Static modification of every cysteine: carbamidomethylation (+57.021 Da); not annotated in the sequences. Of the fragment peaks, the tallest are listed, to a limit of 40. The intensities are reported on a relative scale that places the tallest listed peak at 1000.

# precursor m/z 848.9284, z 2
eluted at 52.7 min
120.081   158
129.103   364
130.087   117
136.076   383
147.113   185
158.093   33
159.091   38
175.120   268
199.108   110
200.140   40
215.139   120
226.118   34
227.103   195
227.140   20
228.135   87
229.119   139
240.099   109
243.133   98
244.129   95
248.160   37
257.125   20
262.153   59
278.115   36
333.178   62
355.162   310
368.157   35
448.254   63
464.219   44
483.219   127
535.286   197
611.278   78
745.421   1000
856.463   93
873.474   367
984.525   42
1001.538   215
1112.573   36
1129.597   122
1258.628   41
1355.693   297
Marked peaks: 175.120 is y(1) +R, 262.153 is y(2) +S, 448.254 is y(4) +SV, 535.286 is y(5) +S, 745.421 is y(7) +PI, 873.474 is y(8) +Q, 1001.538 is y(9) +Q, 1129.597 is y(10) +Q, 1258.628 is y(11) +E, 1355.693 is y(12) +P, 227.140 is b(2) +(ac)-AL, 158.093 is y(1)-NH3, 856.463 is y(8)-NH3, 984.525 is y(9)-NH3, 1112.573 is y(10)-NH3, 199.108 is internal-PE-CO, 226.118 is internal-QP, 227.103 is internal-PE, 229.119 is internal-LD, 257.125 is internal-QQ, 355.162 is internal-PEQ, 483.219 is internal-PEQQ, 611.278 is internal-PEQQQ
ID: (ac)-ALDPEQQQPISSVSR, 0.99
PTMs: acetylation on the N-terminus; Formula: C71H117N21O27; Calculated monoisotopic mass: 1695.8428 Da; Precursor mass error: -0.3 ppm; Matched intensity: 66%; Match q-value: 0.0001

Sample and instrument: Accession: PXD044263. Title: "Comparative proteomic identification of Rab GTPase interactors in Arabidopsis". The sample analysed here came from Arabidopsis thaliana. Recorded for this sample: strain: Col-0; material: roots; treatment: naphthyl acetic acid; dose: 5 µM; time: 3 days after treatment (17 days growth); medium: 0.3x Murashige and Skoog, 1% sucrose, liquid; extract: anti-GFP co-immunoprecipitation of crosslinked microsomes. Proteins were cut into peptides with trypsin. The mass spectrometer was Q Exactive.